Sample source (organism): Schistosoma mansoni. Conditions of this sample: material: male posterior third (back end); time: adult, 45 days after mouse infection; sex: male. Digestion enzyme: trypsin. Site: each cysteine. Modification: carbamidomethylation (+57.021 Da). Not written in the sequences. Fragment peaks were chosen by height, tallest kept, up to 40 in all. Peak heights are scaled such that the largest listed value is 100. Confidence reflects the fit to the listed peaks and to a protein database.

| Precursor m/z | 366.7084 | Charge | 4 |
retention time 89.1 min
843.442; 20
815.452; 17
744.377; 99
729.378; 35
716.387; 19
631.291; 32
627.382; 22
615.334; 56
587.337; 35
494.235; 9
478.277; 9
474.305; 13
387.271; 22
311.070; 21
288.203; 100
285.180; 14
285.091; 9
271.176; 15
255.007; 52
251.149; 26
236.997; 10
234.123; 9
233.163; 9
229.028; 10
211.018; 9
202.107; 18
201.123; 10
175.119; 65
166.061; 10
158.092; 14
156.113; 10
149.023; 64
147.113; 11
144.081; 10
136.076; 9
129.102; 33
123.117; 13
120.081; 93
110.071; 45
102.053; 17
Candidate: LHNIHEVFSVLR
How sure: very high, 99%
Modified residues: none
Theoretical neutral mass: 1462.8045 Da
Precursor mass error: +0.0 ppm
Observed mass: 1462.804 Da
Order not fixed by the main ion series: L1-H2, N3-I4
What each peak is: 102.05 immonium E | 110.07 immonium H | 120.08 immonium F | 158.09 y1-NH3 | 175.12 y1 | 251.15 b2 | 271.18 y2-NH3 | 288.20 y2 | 387.27 y3 | 474.31 y4 | 478.28 b4 | 494.24 internal NIHE | 587.34 a5 | 615.33 b5 | 716.39 a6 | 744.38 b6 | 815.45 a7 | 843.44 b7